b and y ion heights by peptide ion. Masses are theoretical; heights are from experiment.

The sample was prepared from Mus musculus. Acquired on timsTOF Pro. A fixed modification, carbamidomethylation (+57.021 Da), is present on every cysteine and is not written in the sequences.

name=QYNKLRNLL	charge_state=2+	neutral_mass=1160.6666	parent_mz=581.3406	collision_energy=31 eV
         m/z    rel. int.   assignment
--------------------------------------
     406.172           36           b3
     515.330           34           y4
     534.267           21           b4
     628.414          100           y5
     647.351           22           b5
     756.509           36           y6
     803.452           25           b6
     870.552           69           y7
     917.495           17           b7
    1030.579           12           b8
    1033.615           13           y8
END

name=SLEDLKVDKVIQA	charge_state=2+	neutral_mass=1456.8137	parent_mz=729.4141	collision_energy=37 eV
         m/z    rel. int.   assignment
--------------------------------------
     330.166           96           b3
     331.198           12           y3
     445.193           92           b4
     558.277          100           b5
     558.361           32           y5
     673.388           65           y6
     686.372           61           b6
     772.456           54           y7
     785.440           31           b7
     900.467           85           b8
     900.551           49           y8
    1028.562           27           b9
END

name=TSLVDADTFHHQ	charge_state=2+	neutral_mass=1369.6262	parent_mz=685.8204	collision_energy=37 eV
         m/z    rel. int.   assignment
--------------------------------------
     302.171           50           b3
     401.239           31           b4
     421.194           34           y3
     516.266           50           b5
     568.263           40           y4
     669.310           52           y5
     784.337           61           y6
     855.374          100           y7
     970.401           73           y8
    1069.470           30           y9
    1087.505           27          b10
END

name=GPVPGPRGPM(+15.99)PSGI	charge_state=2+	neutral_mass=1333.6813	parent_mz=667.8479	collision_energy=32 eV
         m/z    rel. int.   assignment
--------------------------------------
     351.203           93           b4
     373.208          100           y4
     408.224           41           b5
     718.399           31           b8
     927.472           50           y9
     962.488           75          b10
     984.493           44          y10
    1081.546           82          y11
END

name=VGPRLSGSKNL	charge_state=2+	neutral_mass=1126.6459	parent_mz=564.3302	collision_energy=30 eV
         m/z    rel. int.   assignment
--------------------------------------
     374.240           34           y3
     410.251           50           b4
     518.293           43           y5
     523.335           13           b5
     605.325           18           y6
     610.367           68           b6
     667.389           36           b7
     718.409           34           y7
     754.421           45           b8
     874.510           26           y8
     882.516          100           b9
     971.563            7           y9
     996.559           34          b10
    1028.585           38          y10
END

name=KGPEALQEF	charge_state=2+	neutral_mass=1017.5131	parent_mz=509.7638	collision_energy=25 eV
         m/z    rel. int.   assignment
--------------------------------------
     295.129           36           y2
     412.219           25           b4
     423.187           13           y3
     483.256           75           b5
     536.271           56           y4
     596.340           39           b6
     607.309           15           y5
     724.399           65           b7
     736.351           23           y6
     853.441          100           b8
END

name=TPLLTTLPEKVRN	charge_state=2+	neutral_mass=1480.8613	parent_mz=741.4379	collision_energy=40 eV
         m/z    rel. int.   assignment
--------------------------------------
     312.192           49           b3
     425.276           54           b4
     516.325           46           y4
     526.324           78           b5
     627.371           46           b6
     645.368           33           y5
     740.455           20           b7
     742.421           73           y6
     855.505           38           y7
     956.552           36           y8
    1057.600          100           y9
END

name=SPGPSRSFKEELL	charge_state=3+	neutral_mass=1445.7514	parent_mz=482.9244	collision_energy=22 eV
         m/z    rel. int.   assignment
--------------------------------------
     537.272           43        b10^2
     554.803           38         y9^2
     601.794           39        b11^2
     603.330           48        y10^2
     631.366           14           y5
     631.841          100        y11^2
     658.336           34        b12^2
     680.367           54        y12^2
     816.400           44           b8
END

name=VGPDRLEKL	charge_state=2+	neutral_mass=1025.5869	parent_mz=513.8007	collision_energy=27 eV
         m/z    rel. int.   assignment
--------------------------------------
     369.177           11           b4
     389.239           12           y3
     502.324           13           y4
     525.278           11           b5
     638.362           34           b6
     658.425           27           y5
     767.405           75           b7
     773.452           23           y6
     870.504          100           y7
     895.500           13           b8
     927.526           69           y8
END

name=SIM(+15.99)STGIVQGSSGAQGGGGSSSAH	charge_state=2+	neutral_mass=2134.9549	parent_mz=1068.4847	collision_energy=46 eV
         m/z    rel. int.   assignment
--------------------------------------
     314.146           74           y3
     348.159           77           b3
     435.191          100           b4
     488.210           27           y5
     545.231           62           y6
     593.260           54           b6
     602.253           68           y7
     659.274           43           y8
     706.344           73           b7
     716.296           43           y9
     805.412           90           b8
     844.354           53          y10
     915.391           26          y11
     933.471           54           b9
     972.413           25          y12
     990.492           52          b10
    1059.445           60          y13
    1077.525           14          b11
END

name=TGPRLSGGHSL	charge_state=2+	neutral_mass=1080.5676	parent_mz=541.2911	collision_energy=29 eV
         m/z    rel. int.   assignment
--------------------------------------
     356.193            5           y3
     412.230            2           b4
     413.214           13           y4
     470.236           23           y5
     525.314           15           b5
     557.268            4           y6
     612.346           13           b6
     669.368           11           b7
     670.352           14           y7
     726.389          100           b8
     863.448           32           b9
     923.506            6           y9
     950.480           21          b10
     980.527           13          y10
END